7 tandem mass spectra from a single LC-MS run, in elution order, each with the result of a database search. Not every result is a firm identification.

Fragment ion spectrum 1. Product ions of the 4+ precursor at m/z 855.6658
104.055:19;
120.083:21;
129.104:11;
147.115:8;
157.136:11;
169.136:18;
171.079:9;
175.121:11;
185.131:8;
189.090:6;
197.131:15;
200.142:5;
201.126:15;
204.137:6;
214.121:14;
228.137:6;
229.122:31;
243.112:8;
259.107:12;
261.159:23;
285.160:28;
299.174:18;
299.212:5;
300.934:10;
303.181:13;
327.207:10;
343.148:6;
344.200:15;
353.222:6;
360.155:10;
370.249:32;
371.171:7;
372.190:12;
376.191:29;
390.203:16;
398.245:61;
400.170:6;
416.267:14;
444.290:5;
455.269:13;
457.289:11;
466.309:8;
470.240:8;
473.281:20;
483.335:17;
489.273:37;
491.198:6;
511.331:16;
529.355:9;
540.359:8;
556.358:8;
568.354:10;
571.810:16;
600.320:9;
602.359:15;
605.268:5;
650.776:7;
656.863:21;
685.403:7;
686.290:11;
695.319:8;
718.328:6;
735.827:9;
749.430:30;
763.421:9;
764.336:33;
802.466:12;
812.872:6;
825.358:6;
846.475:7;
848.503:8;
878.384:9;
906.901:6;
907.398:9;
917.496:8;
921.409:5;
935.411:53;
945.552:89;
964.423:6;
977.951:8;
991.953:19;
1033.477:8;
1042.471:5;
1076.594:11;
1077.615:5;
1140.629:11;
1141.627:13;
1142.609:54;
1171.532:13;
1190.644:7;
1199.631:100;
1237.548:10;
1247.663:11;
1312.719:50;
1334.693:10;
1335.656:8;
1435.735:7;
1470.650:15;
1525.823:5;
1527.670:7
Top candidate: VEFMPC[Carbamidomethyl]HHFDAVGPMGGITSGNMPVFIVENK picked at isotope +2, probability 99%
Modified residues: carbamidomethylation on C6 | Calculated monoisotopic mass: 3416.5814 Da | Matched intensity: 51% | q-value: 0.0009 | Observed mass: 3418.634 Da (M+2 peak)
What each peak is: 147.115 -> y1 +K | 261.159 -> y2 +N | 390.203 -> y3 +E | 489.273 -> y4 +V | 602.359 -> y5 +I | 749.430 -> y6 +F | 848.503 -> y7 +V | 945.552 -> y8 +P | 473.281 -> y8(2+) | 1076.594 -> y9 +M | 1190.644 -> y10 +N | 1247.663 -> y11 +G | 1334.693 -> y12 +S | 1435.735 -> y13 +T | 229.122 -> b2 +VE | 376.191 -> b3 +F | 650.776 -> b10(2+) | 686.290 -> b11(2+) +A | 1470.650 -> b12 +V | 735.827 -> b12(2+) | 1527.670 -> b13 +G | 764.336 -> b13(2+) | 812.872 -> b14(2+) +P | 878.384 -> b15(2+) +M | 906.901 -> b16(2+) +G | 935.411 -> b17(2+) +G | 991.953 -> b18(2+) +I | 1042.471 -> b19(2+) +T | 695.319 -> b19(3+) | 1171.532 -> b22(2+) +SGN | 129.104 -> y1-H2O | 372.190 -> y3-H2O | 1033.477 -> b19-H2O(2+) | 201.126 -> a2 | 169.136 -> PV-CO internal | 171.079 -> TS-H2O internal | 189.090 -> TS internal | 197.131 -> PV internal | 228.137 -> AVG internal | 259.107 -> SGN internal | 343.148 -> NMP internal | 344.200 -> PVF internal | 360.155 -> TSGN internal | 400.170 -> GNMP internal | 457.289 -> PVFI internal | 556.358 -> PVFIV internal | 685.403 -> PVFIVE internal | 104.055 -> M immonium | 120.083 -> F immonium | 907.398 -> b16(2+) iso1

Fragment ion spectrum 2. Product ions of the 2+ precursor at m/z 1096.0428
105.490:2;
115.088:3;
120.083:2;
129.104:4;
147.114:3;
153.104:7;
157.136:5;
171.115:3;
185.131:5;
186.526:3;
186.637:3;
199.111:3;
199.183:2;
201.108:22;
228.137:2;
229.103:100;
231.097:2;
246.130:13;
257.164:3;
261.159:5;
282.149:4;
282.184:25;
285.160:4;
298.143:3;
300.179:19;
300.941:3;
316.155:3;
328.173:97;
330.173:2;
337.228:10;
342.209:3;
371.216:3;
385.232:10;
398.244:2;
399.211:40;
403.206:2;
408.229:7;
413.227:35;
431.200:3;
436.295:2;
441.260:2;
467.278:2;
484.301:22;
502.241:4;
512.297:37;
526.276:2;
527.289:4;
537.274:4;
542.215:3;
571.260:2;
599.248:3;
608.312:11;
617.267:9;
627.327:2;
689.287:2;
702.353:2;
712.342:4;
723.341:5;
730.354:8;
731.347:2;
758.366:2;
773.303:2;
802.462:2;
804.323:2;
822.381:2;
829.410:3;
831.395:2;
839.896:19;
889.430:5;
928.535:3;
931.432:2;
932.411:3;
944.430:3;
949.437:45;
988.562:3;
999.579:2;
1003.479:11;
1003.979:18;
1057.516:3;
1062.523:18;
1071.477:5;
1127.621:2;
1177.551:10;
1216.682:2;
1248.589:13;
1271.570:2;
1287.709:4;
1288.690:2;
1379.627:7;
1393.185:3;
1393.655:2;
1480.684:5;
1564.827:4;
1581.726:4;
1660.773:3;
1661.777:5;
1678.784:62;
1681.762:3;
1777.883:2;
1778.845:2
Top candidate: ALPMVPTTMADLPEDAEFNK picked at isotope +1, probability 99%
Modified residues: none | Calculated monoisotopic mass: 2189.0384 Da | Matched intensity: 60% | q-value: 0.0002 | Observed mass: 2190.071 Da (M+1 peak)
What each peak is: 147.114 -> y1 +K | 261.159 -> y2 +N | 408.229 -> y3 +F | 537.274 -> y4 +E | 608.312 -> y5 +A | 723.341 -> y6 +D | 949.437 -> y8 +PE | 1062.523 -> y9 +L | 1177.551 -> y10 +D | 1248.589 -> y11 +A | 1379.627 -> y12 +M | 1480.684 -> y13 +T | 1581.726 -> y14 +T | 1678.784 -> y15 +P | 839.896 -> y15(2+) | 889.430 -> y16(2+) +V | 1003.479 -> y18(2+) +PM | 185.131 -> b2 +AL | 282.184 -> b3 +P | 413.227 -> b4 +M | 512.297 -> b5 +V | 129.104 -> y1-H2O | 931.432 -> y8-H2O | 932.411 -> y8-NH3 | 1660.773 -> y15-H2O | 157.136 -> a2 | 385.232 -> a4 | 484.301 -> a5 | 328.173 -> PMV internal | 431.200 -> PTTM internal | 441.260 -> LPMV internal | 502.241 -> PTTMA internal | 526.276 -> PMVPT internal | 542.215 -> PEDAE internal | 617.267 -> PTTMAD internal | 627.327 -> PMVPTT internal | 689.287 -> PEDAEF internal | 120.083 -> F immonium | 1003.979 -> y18(2+) iso1 | 1661.777 -> y15-H2O iso1

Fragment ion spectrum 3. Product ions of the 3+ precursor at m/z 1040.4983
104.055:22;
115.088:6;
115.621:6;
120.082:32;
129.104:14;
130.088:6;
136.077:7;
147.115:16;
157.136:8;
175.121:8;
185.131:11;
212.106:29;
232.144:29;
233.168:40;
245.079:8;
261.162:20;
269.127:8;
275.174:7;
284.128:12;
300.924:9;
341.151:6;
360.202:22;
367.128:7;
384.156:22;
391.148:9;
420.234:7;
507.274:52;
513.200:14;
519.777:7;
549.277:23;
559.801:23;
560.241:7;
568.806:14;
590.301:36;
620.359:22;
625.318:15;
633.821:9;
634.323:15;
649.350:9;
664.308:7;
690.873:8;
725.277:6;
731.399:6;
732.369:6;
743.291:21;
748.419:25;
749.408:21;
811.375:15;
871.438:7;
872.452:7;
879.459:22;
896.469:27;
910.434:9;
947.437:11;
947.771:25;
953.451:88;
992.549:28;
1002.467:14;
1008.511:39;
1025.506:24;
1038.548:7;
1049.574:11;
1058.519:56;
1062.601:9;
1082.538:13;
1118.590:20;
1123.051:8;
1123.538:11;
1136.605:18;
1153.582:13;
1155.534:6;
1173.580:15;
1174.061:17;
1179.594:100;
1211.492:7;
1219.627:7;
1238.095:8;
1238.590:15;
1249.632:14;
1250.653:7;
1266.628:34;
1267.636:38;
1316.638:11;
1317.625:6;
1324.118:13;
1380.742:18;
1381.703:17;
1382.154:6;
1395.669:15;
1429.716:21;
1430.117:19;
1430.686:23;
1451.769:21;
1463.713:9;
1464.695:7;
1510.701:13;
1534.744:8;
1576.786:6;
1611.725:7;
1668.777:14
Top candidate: IFPNGDETEPNEAGLAFYDKVFDEC[Carbamidomethyl]LK picked at isotope +1, probability 80%; IFPN[Deamidated]GDETEPNEAGLAFYDKVFDEC[Carbamidomethyl]LK, probability 15%
Either deamidation, or the instrument picked a heavier isotope.
Observed mass: 3118.473 Da (M+1 peak)
What each peak is (top candidate): 147.115 -> y1 +K | 420.234 -> y3 +C[Carbamidomethyl]L | 549.277 -> y4 +E | 664.308 -> y5 +D | 811.375 -> y6 +F | 910.434 -> y7 +V | 1038.548 -> y8 +K | 519.777 -> y8(2+) | 1153.582 -> y9 +D | 1316.638 -> y10 +Y | 1463.713 -> y11 +F | 732.369 -> y11(2+) | 1534.744 -> y12 +A | 1058.519 -> y18(2+) | 1123.051 -> y19(2+) +E | 1173.580 -> y20(2+) +T | 1238.095 -> y21(2+) +E | 1324.118 -> y23(2+) +GD | 953.451 -> y25(3+) +PN | 1002.467 -> y26(3+) +F | 261.162 -> b2 +IF | 129.104 -> y1-H2O | 130.088 -> y1-NH3 | 233.168 -> a2 | 120.082 -> F immonium | 136.077 -> Y immonium | 1238.590 -> y21(2+) iso1

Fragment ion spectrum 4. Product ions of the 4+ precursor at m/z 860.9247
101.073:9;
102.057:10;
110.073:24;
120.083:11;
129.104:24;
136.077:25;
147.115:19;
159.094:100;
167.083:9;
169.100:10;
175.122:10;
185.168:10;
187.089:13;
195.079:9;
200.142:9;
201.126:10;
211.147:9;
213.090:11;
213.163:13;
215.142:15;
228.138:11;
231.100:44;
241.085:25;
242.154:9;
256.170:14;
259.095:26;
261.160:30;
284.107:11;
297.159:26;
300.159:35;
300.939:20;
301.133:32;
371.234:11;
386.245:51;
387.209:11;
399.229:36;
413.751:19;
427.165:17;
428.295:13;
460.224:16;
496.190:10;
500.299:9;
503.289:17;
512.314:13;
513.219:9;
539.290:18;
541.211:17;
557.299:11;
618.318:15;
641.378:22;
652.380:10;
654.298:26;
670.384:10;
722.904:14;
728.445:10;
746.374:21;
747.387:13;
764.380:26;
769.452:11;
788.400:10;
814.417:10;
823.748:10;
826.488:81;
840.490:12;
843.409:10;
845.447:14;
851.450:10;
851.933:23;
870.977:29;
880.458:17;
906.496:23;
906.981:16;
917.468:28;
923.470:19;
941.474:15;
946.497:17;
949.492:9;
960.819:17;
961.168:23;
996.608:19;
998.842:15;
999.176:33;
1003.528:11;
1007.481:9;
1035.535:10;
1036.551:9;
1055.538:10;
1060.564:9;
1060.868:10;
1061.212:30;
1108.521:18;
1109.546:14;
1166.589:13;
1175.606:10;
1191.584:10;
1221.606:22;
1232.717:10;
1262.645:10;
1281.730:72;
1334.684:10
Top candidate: EEWNLQ[Deamidated]GIHDFATSAIVHEDSLTVQDLENK picked at isotope +1, probability 60%; EEWNLQGIHDFATSAIVHEDSLTVQDLENK picked at isotope +2, probability 30%
Either deamidation, or the instrument picked a heavier isotope.
Observed mass: 3439.670 Da (M+1 peak)
What each peak is (top candidate): 147.115 -> y1 +K | 261.160 -> y2 +N | 503.289 -> y4 +LE | 618.318 -> y5 +D | 746.374 -> y6 +Q | 845.447 -> y7 +V | 946.497 -> y8 +T | 764.380 -> y13(2+) | 949.492 -> y17(2+) | 1035.535 -> y19(2+) +AT | 1166.589 -> y21(2+) +DF | 823.748 -> y22(3+) +H | 923.470 -> y25(3+) +Q[Deamidated]GI | 961.168 -> y26(3+) +L | 999.176 -> y27(3+) +N | 259.095 -> b2 +EE | 1108.521 -> b9 | 129.104 -> y1-H2O | 187.089 -> y3-NH3(2+) | 241.085 -> b2-H2O | 427.165 -> b3-H2O | 541.211 -> b4-H2O | 654.298 -> b5-H2O | 102.057 -> a1 | 231.100 -> a2 | 300.159 -> LQ[Deamidated]G internal | 371.234 -> SAIV internal | 101.073 -> Q immonium | 110.073 -> H immonium | 120.083 -> F immonium | 159.094 -> W immonium

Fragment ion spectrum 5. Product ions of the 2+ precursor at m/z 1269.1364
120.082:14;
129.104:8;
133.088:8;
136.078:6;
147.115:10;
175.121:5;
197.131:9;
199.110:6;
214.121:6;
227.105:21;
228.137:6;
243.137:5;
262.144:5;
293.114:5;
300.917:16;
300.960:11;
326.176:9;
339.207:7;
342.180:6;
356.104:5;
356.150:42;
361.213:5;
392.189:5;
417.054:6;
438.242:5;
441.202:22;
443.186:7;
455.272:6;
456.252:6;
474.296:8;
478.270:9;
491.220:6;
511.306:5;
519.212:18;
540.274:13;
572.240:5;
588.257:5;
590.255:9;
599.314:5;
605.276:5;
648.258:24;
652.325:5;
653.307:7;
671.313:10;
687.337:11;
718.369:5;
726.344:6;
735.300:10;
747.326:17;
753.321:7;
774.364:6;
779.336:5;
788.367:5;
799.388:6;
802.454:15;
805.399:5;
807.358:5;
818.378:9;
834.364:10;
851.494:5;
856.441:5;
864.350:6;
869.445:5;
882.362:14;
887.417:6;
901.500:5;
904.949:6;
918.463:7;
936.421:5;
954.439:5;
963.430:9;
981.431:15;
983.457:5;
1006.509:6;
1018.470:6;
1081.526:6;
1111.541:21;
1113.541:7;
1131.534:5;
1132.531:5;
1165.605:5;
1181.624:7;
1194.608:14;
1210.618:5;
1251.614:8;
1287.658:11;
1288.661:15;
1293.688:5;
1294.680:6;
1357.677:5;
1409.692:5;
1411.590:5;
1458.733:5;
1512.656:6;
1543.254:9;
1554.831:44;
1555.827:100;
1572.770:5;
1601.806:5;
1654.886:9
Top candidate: FSPEEYEVPGISFSDTLYLVDK picked at isotope +2, probability 90%
Modified residues: none | Calculated monoisotopic mass: 2534.2105 Da | Matched intensity: 33% | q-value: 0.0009 | Observed mass: 2536.258 Da (M+2 peak)
What each peak is: 147.115 -> y1 +K | 262.144 -> y2 +D | 361.213 -> y3 +V | 474.296 -> y4 +L | 851.494 -> y7 +TLY | 1287.658 -> y11 | 1554.831 -> y14 +PGI | 1194.608 -> y21(2+) | 590.255 -> b5 | 753.321 -> b6 +Y | 882.362 -> b7 +E | 981.431 -> b8 +V | 129.104 -> y1-H2O | 572.240 -> b5-H2O | 735.300 -> b6-H2O | 864.350 -> b7-H2O | 963.430 -> b8-H2O | 120.082 -> F immonium | 136.078 -> Y immonium | 1288.661 -> y11 iso1 | 1555.827 -> y14 iso1

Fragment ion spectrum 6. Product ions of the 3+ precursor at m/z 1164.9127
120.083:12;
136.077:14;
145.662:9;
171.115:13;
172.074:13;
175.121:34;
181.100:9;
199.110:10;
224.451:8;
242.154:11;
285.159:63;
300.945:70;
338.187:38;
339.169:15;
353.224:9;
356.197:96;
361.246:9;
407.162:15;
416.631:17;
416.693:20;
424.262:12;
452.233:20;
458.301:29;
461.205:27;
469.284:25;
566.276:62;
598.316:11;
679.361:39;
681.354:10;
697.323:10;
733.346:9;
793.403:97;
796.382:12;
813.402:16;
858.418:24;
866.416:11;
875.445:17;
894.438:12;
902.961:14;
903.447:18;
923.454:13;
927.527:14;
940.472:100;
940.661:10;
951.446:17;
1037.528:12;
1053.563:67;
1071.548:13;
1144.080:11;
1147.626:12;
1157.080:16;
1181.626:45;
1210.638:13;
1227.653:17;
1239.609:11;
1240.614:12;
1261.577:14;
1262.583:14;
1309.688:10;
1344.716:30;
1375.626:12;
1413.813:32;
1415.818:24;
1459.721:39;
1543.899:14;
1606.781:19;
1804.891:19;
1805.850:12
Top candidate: NGLAIYENPVGVMTNNPTFDYQLFNLNNYR picked at isotope +1, probability 90%
Modified residues: none | Calculated monoisotopic mass: 3490.6616 Da | Matched intensity: 60% | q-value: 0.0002 | Observed mass: 3491.716 Da (M+1 peak)
What each peak is: 175.121 -> y1 +R | 338.187 -> y2 +Y | 452.233 -> y3 +N | 566.276 -> y4 +N | 679.361 -> y5 +L | 793.403 -> y6 +N | 940.472 -> y7 +F | 1053.563 -> y8 +L | 1181.626 -> y9 +Q | 1606.781 -> y12 +FDY | 1804.891 -> y14 +PT | 172.074 -> b2 +NG | 285.159 -> b3 +L | 356.197 -> b4 +A | 469.284 -> b5 +I | 875.445 -> b8 +YEN | 1227.653 -> b12 | 923.454 -> y7-NH3 | 894.438 -> y14-NH3(2+) | 339.169 -> b4-NH3 | 858.418 -> b8-NH3 | 1210.638 -> b12-NH3 | 171.115 -> GL internal | 181.100 -> PT-H2O internal | 199.110 -> PT internal | 242.154 -> QL internal | 353.224 -> PVGV internal | 407.162 -> YEN internal | 120.083 -> F immonium | 136.077 -> Y immonium

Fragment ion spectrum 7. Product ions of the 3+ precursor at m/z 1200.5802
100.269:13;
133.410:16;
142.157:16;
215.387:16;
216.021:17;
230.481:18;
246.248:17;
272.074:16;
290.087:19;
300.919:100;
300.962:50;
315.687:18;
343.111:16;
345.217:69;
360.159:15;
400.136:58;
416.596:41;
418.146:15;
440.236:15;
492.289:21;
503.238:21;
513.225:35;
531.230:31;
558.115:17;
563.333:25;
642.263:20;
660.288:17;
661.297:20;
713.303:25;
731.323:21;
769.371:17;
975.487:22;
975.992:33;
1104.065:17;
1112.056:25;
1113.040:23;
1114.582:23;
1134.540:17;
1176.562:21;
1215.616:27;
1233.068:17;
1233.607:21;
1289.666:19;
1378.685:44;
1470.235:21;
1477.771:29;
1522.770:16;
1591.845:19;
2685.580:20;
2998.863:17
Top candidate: EC[Carbamidomethyl]AGLEAMSAIIEGSEPDFLVYTGEDHLAFPTK picked at isotope +2, probability 90%
Modified residues: carbamidomethylation on C2 | Calculated monoisotopic mass: 3596.6691 Da | Matched intensity: 52% | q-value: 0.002 | Observed mass: 3598.719 Da (M+2 peak)
What each peak is: 345.217 -> y3 +PTK | 492.289 -> y4 +F | 563.333 -> y5 +A | 1114.582 -> y10 | 1215.616 -> y11 +T | 1378.685 -> y12 +Y | 1477.771 -> y13 +V | 975.487 -> y17(2+) | 1112.056 -> y20(2+) +GSE | 1176.562 -> y21(2+) +E | 1289.666 -> y23(2+) +II | 290.087 -> b2 +EC[Carbamidomethyl] | 418.146 -> b4 +AG | 531.230 -> b5 +L | 731.323 -> b7 +EA | 272.074 -> b2-H2O | 343.111 -> b3-H2O | 400.136 -> b4-H2O | 513.225 -> b5-H2O | 642.263 -> b6-H2O | 713.303 -> b7-H2O | 503.238 -> a5 | 360.159 -> PDF internal | 975.992 -> y17(2+) iso1

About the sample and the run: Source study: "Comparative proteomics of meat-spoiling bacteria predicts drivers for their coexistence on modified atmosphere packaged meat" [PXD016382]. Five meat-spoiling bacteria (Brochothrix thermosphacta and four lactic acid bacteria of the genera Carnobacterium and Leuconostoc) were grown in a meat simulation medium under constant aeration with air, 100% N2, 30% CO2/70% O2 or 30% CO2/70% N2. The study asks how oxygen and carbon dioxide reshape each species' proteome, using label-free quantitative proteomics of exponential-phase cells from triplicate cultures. Conditions of this sample: material: bacterial cells; medium: meat simulation medium; time: exponential growth phase. The sample was digested using trypsin. MS/MS on Q Exactive HF-X, fragmentation by HCD.